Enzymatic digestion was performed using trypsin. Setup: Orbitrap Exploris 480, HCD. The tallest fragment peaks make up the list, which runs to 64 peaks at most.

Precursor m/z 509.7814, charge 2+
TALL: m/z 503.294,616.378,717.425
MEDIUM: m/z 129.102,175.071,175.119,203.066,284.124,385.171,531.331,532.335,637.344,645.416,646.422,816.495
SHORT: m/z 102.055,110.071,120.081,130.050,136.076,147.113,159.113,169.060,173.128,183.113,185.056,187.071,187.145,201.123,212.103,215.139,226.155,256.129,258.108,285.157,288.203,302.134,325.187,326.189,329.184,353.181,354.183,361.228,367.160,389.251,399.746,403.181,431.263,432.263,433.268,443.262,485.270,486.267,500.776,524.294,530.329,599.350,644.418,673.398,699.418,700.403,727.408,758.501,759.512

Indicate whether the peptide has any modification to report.
No modification to report.

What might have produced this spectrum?
DSVTLNTLR [very high]

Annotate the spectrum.
* 175.119 = y1
* 288.203 = y2
* 389.251 = y3
* 503.294 = y4
* 616.378 = y5
* 717.425 = y6
* 816.495 = y7
* 203.066 = b2
* 302.134 = b3
* 403.181 = b4
* 486.267 = y4-NH3
* 599.350 = y5-NH3
* 699.418 = y6-H2O
* 700.403 = y6-NH3
* 399.746 = y7-H2O²⁺
* 443.262 = y8-H2O²⁺
* 185.056 = b2-H2O
* 284.124 = b3-H2O
* 385.171 = b4-H2O
* 175.071 = a2
* 500.776 = p-H2O²⁺
* 173.128 = int VT-CO
* 183.113 = int VT-H2O
* 187.145 = int TL-CO
* 201.123 = int VT
* 215.139 = int TL
* 329.184 = int TLN